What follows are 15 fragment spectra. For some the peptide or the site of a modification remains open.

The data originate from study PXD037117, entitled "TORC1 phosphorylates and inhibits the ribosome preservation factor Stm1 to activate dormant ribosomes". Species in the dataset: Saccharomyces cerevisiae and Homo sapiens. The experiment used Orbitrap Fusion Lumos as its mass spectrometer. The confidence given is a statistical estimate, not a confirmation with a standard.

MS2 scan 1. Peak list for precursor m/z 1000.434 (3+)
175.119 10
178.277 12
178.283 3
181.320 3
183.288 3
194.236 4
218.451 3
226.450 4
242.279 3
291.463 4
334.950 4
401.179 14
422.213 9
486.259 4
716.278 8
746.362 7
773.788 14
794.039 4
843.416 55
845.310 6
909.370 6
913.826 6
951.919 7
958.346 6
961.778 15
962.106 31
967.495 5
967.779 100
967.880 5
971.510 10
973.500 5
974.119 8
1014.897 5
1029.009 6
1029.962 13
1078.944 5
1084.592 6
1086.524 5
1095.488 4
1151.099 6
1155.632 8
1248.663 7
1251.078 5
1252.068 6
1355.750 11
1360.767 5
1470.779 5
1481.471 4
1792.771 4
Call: unassigned
Precursor neutral mass: 2998.280 Da

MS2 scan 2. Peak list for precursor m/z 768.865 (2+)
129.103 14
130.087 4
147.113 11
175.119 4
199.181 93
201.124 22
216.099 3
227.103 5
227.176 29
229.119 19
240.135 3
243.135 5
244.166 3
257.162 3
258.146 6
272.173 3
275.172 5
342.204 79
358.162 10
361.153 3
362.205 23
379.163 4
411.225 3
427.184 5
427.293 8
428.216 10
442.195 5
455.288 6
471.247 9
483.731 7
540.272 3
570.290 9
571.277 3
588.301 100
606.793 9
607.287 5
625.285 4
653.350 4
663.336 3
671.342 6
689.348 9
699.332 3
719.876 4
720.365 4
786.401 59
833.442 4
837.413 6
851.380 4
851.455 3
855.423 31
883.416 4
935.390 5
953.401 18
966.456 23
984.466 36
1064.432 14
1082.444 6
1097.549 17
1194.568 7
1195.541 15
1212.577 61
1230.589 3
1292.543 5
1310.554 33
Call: LIDLES(ph)PTPESQK [almost certain]
Precursor neutral mass: 1535.715 Da
Peak assignments: y1-H2O at 129.10 | y1-NH3 at 130.09 | y1 at 147.11 | a2 at 199.18 | internal ID-CO at 201.12 | internal SQ at 216.10 | internal PE at 227.10 | b2 at 227.18 | internal ID at 229.12 | internal LE at 243.14 | y2-H2O at 257.16 | y2-NH3 at 258.15 | y2 at 275.17 | b3 at 342.20 | internal DLE at 358.16 | y3 at 362.21 | a4 at 427.29 | y8-H3PO4(2+) at 428.22 | internal PESQ at 442.20 | b4 at 455.29 | internal IDLE at 471.25 | y5-H2O at 570.29 | y5-NH3 at 571.28 | y5 at 588.30 | y11-H3PO4(2+) at 606.79 | y11-H3PO4(2+) iso1 at 607.29 | b6-H3PO4 at 653.35 | y12-H3PO4(2+) at 663.34 | y6-H2O at 671.34 | y6 at 689.35 | precursor-H3PO4(2+) at 719.88 | precursor-H3PO4(2+) iso1 at 720.37 | y7 at 786.40 | b8-H3PO4 at 851.46 | y8-H3PO4 at 855.42 | y8-H2O at 935.39 | y8 at 953.40 | y9-H3PO4 at 984.47 | y9-H2O at 1064.43 | y9 at 1082.44 | y10-H3PO4 at 1097.55 | y11-H3PO4 at 1212.58 | y11-H2O at 1292.54 | y11 at 1310.55

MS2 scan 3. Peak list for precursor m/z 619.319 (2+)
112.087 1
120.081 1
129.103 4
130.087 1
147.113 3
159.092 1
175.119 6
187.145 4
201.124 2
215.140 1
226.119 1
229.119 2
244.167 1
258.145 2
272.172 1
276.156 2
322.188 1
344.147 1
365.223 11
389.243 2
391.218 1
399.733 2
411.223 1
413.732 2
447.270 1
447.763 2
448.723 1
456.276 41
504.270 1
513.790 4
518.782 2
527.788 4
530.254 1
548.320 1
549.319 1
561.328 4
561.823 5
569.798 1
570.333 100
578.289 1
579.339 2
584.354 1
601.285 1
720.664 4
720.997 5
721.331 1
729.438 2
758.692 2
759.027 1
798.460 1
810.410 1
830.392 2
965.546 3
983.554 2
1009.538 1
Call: no reliable match
Precursor neutral mass: 1236.623 Da

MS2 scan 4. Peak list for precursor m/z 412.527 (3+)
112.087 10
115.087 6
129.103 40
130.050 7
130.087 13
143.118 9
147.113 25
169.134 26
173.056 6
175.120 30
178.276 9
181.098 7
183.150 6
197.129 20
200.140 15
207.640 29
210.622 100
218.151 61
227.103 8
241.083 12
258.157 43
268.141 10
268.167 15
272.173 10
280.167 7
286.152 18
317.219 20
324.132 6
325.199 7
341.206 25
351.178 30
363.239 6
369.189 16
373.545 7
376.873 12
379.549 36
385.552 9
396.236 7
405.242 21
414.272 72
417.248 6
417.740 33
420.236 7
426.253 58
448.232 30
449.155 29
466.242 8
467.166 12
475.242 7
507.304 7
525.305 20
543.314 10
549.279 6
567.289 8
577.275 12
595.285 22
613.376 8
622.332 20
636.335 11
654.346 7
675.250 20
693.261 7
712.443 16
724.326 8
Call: ERT(ph)PEEPVAK [almost certain]
Precursor neutral mass: 1234.559 Da
Peak assignments: Imm-R-NH3 at 112.09 | y1-H2O at 129.10 | y1-NH3 at 130.09 | y1 at 147.11 | y2-H2O at 200.14 | y4(2+) at 207.64 | y2 at 218.15 | a2 at 258.16 | b2-H2O at 268.14 | internal PVA at 268.17 | b2 at 286.15 | y3 at 317.22 | b3-H3PO4 at 369.19 | y4 at 414.27 | b3-H2O at 449.16 | b4-H3PO4 at 466.24 | b3 at 467.17 | y5-H2O at 525.31 | y5 at 543.31 | b5-H3PO4 at 595.29 | y6-H2O at 654.35 | b5-H2O at 675.25 | b5 at 693.26 | b6-H3PO4 at 724.33

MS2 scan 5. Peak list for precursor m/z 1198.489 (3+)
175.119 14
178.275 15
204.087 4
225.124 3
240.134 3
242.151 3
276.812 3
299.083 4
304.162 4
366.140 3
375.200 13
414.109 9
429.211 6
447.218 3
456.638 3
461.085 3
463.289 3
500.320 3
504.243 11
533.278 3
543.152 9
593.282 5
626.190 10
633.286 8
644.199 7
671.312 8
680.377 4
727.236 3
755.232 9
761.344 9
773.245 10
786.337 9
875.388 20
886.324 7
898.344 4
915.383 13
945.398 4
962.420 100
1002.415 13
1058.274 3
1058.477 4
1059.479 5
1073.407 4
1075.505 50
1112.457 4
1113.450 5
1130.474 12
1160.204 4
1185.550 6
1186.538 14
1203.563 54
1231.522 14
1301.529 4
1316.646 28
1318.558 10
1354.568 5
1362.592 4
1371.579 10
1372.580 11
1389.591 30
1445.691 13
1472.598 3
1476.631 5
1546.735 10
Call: KGNENQDESQTSASS(ph)C(cam)DETEIQISNQEEAER [highly likely]; or KGNENQDESQTSAS(ph)SC(cam)DETEIQISNQEEAER [less likely]
Precursor neutral mass: 3592.445 Da
Peak assignments for the leading candidate: y1 at 175.12 | internal IQ at 242.15 | y2 at 304.16 | y3 at 375.20 | b4 at 429.21 | y4 at 504.24 | y10-H2O(2+) at 593.28 | y5 at 633.29 | b6 at 671.31 | y6 at 761.34 | b7 at 786.34 | y7 at 875.39 | b8 at 915.38 | y8-NH3 at 945.40 | y8 at 962.42 | b9 at 1002.42 | y9-NH3 at 1058.48 | y9-NH3 iso1 at 1059.48 | y9 at 1075.51 | b10-H2O at 1112.46 | b10-NH3 at 1113.45 | b10 at 1130.47 | y10-H2O at 1185.55 | y10-NH3 at 1186.54 | y10 at 1203.56 | b11 at 1231.52 | b12-NH3 at 1301.53 | y11 at 1316.65 | b12 at 1318.56 | b13-H2O at 1371.58 | b13-H2O iso1 at 1372.58 | b13 at 1389.59 | y12 at 1445.69 | b14 at 1476.63 | y13 at 1546.74

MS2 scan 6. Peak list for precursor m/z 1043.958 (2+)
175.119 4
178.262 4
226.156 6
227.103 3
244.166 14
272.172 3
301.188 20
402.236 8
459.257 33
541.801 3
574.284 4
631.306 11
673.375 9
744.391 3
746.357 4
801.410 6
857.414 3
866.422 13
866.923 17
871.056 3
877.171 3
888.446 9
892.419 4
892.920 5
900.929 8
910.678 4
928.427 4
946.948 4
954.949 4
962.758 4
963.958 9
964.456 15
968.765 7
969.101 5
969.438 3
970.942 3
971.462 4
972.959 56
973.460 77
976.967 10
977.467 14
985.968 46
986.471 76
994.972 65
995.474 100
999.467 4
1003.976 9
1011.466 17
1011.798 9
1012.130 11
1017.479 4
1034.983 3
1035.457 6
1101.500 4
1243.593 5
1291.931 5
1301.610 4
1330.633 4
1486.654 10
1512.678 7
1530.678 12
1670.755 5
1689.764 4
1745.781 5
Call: S(ph)TSFRQGPEESGLGDGTGPK [more likely than not]; or STS(ph)FRQGPEESGLGDGTGPK [less likely]
Precursor neutral mass: 2085.901 Da
Peak assignments for the leading candidate: y2-H2O at 226.16 | y2 at 244.17 | y3 at 301.19 | y4 at 402.24 | y5 at 459.26 | y6 at 574.28 | y7 at 631.31 | y8 at 744.39 | b7-H3PO4 at 746.36 | y9 at 801.41 | y17-H2O(2+) at 857.41 | y17(2+) at 866.42 | y17(2+) iso1 at 866.92 | y10 at 888.45 | y18-H2O(2+) at 900.93 | precursor-H3PO4(2+) at 994.97 | precursor-H3PO4(2+) iso1 at 995.47 | y11 at 1017.48 | b10-H3PO4 at 1101.50 | y13 at 1243.59 | b15-H3PO4 at 1530.68 | b18-H3PO4 at 1745.78

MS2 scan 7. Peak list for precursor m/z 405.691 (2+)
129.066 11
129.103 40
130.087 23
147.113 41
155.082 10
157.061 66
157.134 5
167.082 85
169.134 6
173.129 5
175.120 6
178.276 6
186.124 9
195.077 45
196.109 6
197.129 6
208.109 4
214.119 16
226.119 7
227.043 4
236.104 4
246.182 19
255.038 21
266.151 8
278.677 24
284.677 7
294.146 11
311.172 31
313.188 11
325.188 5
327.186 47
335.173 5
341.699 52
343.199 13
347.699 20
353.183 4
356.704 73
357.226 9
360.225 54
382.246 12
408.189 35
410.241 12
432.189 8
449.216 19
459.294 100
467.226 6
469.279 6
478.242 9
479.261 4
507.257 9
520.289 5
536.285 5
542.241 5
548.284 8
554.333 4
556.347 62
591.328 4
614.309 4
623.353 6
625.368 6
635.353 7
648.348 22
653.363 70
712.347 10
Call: SS(ph)PQLAK [highly likely]; or S(ph)SPQLAK [less likely]
Precursor neutral mass: 809.367 Da
Peak assignments for the leading candidate: y1-H2O at 129.10 | y1-NH3 at 130.09 | y1 at 147.11 | b2-H3PO4 at 157.06 | a2 at 227.04 | b2 at 255.04 | y5(2+) at 278.68 | y6-H3PO4(2+) at 313.19 | precursor-H3PO4(2+) at 356.70 | internal PQLA at 410.24 | y4 at 459.29 | y5 at 556.35 | y6-H3PO4 at 625.37

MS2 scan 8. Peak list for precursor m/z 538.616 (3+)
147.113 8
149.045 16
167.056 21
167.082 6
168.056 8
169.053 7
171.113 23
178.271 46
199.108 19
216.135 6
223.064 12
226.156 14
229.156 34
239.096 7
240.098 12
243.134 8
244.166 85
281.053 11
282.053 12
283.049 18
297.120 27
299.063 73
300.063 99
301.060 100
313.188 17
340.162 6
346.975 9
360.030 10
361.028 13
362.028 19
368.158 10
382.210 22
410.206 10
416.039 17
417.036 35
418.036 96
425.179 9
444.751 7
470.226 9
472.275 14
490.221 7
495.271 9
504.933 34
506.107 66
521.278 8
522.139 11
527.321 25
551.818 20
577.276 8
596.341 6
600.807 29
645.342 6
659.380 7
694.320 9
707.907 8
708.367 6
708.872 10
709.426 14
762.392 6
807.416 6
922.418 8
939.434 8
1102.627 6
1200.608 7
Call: TPSKPPAQLS(ph)PSVPK [almost certain]
Precursor neutral mass: 1612.826 Da
Peak assignments: y1 at 147.11 | a2 at 171.11 | b2 at 199.11 | y2-H2O at 226.16 | y2 at 244.17 | internal PSK at 313.19 | y14(3+) at 504.93 | y5 at 527.32 | y11-H3PO4(2+) at 551.82 | y6-H3PO4 at 596.34 | y11(2+) at 600.81 | y13-H3PO4(2+) at 659.38 | y6 at 694.32 | y14-H3PO4(2+) at 707.91 | y13(2+) at 708.37 | y13(2+) iso1 at 708.87 | y7-H3PO4 at 709.43 | precursor(2+) at 807.42 | y11-H3PO4 at 1102.63 | y11 at 1200.61

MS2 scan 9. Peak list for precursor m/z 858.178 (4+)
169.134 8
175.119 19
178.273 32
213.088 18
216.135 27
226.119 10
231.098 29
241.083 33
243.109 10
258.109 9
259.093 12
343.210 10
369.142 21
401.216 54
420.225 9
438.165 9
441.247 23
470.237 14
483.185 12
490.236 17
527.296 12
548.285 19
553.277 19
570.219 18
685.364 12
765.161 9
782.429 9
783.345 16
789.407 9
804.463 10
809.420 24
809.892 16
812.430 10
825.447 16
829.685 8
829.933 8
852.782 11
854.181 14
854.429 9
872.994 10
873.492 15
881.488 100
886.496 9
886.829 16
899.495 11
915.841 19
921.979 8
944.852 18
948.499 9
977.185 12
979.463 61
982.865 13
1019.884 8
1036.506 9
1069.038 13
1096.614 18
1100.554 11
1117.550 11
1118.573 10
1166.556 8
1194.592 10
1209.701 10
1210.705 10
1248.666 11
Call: unknown
Precursor neutral mass: 3428.683 Da

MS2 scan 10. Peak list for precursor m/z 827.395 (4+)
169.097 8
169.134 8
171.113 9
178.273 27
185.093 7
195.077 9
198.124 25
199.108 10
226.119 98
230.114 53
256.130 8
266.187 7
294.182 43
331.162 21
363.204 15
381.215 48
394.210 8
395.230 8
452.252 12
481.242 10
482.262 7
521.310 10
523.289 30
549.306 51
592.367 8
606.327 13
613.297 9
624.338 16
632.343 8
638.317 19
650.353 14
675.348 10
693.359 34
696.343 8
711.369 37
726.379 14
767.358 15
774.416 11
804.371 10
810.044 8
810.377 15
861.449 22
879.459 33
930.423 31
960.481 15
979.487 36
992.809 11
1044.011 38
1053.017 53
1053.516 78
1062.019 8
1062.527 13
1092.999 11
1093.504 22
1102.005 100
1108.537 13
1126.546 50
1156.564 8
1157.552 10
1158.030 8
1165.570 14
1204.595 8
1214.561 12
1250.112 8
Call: TQTPPVSPAPQPTEERLPSS(ph)PVYEDAASFK [more likely than not]; or TQTPPVSPAPQPTEERLPS(ph)SPVYEDAASFK [less likely]; or TQTPPVSPAPQPT(ph)EERLPSSPVYEDAASFK [less likely]
Precursor neutral mass: 3305.551 Da
Peak assignments for the leading candidate: internal PA at 169.10 | internal TP-CO at 171.11 | internal SP at 185.09 | internal PQ-CO at 198.12 | internal TP at 199.11 | internal PQ at 226.12 | b2 at 230.11 | internal SPA at 256.13 | y2 at 294.18 | b3 at 331.16 | y3-H2O at 363.20 | y3 at 381.22 | internal PAPQ at 394.21 | internal TPPV at 395.23 | y4 at 452.25 | y5 at 523.29 | internal PPVSPA at 549.31 | b6-H2O at 606.33 | internal PTEER at 613.30 | b6 at 624.34 | y6 at 638.32 | b7-H2O at 693.36 | b7 at 711.37 | internal PTEERL at 726.38 | y7 at 767.36 | y21(3+) at 810.04 | y21(3+) iso1 at 810.38 | b9-H2O at 861.45 | b9 at 879.46 | y8 at 930.42 | y27(3+) at 992.81 | y19-H3PO4(2+) at 1053.02 | y19-H3PO4(2+) iso1 at 1053.52 | y19-H2O(2+) at 1093.00 | y19-H2O(2+) iso1 at 1093.50 | y19(2+) at 1102.01 | y10-H2O at 1108.54 | y10 at 1126.55 | y21-H3PO4(2+) at 1165.57 | y21(2+) at 1214.56

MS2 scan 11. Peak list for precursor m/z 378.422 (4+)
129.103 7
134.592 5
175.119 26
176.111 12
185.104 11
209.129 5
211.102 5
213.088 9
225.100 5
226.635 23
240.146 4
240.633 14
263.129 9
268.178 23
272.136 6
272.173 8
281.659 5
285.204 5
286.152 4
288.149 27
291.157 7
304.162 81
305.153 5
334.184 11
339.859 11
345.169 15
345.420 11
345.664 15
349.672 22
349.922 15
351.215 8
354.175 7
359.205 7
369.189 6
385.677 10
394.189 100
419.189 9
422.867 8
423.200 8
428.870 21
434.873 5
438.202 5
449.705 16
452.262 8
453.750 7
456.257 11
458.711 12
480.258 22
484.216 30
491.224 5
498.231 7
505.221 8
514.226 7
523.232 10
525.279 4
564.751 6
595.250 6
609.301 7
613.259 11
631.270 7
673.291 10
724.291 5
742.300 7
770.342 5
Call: KRT(ph)EEPDRDER [almost certain]
Precursor neutral mass: 1509.659 Da
Peak assignments: b2-NH3(2+) at 134.59 | y1 at 175.12 | internal PD at 213.09 | b3-NH3(2+) at 225.10 | y6(3+) at 263.13 | b2-NH3 at 268.18 | internal DR at 272.14 | b2 at 285.20 | y2-H2O at 286.15 | y4(2+) at 288.15 | y2 at 304.16 | y5(2+) at 345.66 | internal PDR at 369.19 | y6-NH3(2+) at 385.68 | y6(2+) at 394.19 | y3 at 419.19 | y7-H2O(2+) at 449.71 | y7(2+) at 458.71 | internal PDRD at 484.22 | internal EPDR at 498.23 | y8-H2O(2+) at 514.23 | y8(2+) at 523.23 | y9-H3PO4(2+) at 564.75 | internal PDRDE at 613.26 | y5-NH3 at 673.29 | y6-NH3 at 770.34

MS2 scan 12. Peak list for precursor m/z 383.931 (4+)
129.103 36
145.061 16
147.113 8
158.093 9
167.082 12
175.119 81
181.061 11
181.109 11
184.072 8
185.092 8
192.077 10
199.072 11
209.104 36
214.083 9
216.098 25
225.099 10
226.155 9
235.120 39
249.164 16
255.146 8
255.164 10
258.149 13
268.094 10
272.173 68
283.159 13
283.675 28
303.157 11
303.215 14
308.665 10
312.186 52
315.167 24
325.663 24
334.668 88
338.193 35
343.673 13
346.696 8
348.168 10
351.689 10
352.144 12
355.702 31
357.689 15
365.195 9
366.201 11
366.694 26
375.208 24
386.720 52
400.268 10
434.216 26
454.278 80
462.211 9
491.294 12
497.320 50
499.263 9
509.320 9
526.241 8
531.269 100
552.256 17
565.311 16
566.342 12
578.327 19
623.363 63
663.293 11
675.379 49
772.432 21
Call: AHTFS(ph)HPPSSTKR [about even]; or AHT(ph)FSHPPSSTKR [about even]
Precursor neutral mass: 1531.695 Da
Peak assignments for the leading candidate: y1-NH3 at 158.09 | y1 at 175.12 | a2 at 181.11 | b2 at 209.10 | y7(3+) at 258.15 | y2 at 303.22 | y6(2+) at 338.19 | y7(2+) at 386.72 | y4 at 491.29 | b5-H3PO4 at 526.24 | y5 at 578.33 | y6 at 675.38 | y7 at 772.43

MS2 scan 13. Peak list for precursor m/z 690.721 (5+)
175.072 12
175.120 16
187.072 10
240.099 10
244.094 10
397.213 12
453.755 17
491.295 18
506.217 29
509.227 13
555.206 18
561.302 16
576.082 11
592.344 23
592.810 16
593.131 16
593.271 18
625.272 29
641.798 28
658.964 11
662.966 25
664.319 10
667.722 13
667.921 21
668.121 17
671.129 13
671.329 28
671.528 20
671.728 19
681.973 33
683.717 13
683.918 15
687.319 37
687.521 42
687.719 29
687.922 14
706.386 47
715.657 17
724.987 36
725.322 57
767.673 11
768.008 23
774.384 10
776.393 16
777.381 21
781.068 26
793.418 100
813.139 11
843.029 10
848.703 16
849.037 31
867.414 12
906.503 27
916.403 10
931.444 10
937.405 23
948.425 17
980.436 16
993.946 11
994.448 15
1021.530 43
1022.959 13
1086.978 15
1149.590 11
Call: no reliable match
Precursor neutral mass: 3448.569 Da

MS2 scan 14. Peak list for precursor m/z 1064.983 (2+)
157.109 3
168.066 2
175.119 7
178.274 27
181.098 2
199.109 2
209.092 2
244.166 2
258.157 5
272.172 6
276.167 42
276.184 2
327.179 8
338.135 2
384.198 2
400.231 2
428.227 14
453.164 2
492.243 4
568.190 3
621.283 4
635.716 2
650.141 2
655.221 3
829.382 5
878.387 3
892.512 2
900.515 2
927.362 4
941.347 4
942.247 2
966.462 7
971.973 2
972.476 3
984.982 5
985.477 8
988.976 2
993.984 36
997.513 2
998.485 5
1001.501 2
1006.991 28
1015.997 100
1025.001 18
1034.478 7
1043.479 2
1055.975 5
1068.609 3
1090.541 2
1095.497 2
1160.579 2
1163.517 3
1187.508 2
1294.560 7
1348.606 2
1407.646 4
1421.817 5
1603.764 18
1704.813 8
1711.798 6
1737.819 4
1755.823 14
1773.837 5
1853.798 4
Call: RTS(ph)TPVIMEGVQEETDTR [more likely than not]; or RTST(ph)PVIMEGVQEETDTR [less likely]; or RT(ph)STPVIMEGVQEETDTR [less likely]
Precursor neutral mass: 2127.951 Da
Peak assignments for the leading candidate: y1-H2O at 157.11 | y1 at 175.12 | internal TP-H2O at 181.10 | internal TP at 199.11 | b2 at 258.16 | y2 at 276.17 | b3-H3PO4 at 327.18 | b4-H3PO4 at 428.23 | y4 at 492.24 | y5 at 621.28 | y7 at 878.39 | b9-H3PO4 at 997.51 | precursor-H3PO4(2+) at 1016.00 | y9 at 1034.48 | precursor-H2O(2+) at 1055.98 | b9 at 1095.50 | y10 at 1163.52 | y11 at 1294.56 | y12 at 1407.65 | y14 at 1603.76 | y15 at 1704.81 | b16-H3PO4 at 1755.82 | y16-H3PO4 at 1773.84 | b16 at 1853.80

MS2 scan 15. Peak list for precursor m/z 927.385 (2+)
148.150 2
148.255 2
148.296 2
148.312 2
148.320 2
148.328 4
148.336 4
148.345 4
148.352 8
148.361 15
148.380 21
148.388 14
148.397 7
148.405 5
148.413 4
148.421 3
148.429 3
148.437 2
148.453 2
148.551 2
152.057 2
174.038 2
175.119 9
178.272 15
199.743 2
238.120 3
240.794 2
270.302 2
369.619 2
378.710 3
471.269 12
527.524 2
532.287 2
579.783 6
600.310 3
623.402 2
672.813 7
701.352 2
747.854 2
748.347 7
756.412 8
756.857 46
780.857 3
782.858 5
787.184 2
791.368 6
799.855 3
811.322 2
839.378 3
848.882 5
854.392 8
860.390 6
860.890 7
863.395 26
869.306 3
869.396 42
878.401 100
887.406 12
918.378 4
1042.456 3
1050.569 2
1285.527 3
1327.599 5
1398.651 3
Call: unidentified
Precursor neutral mass: 1852.755 Da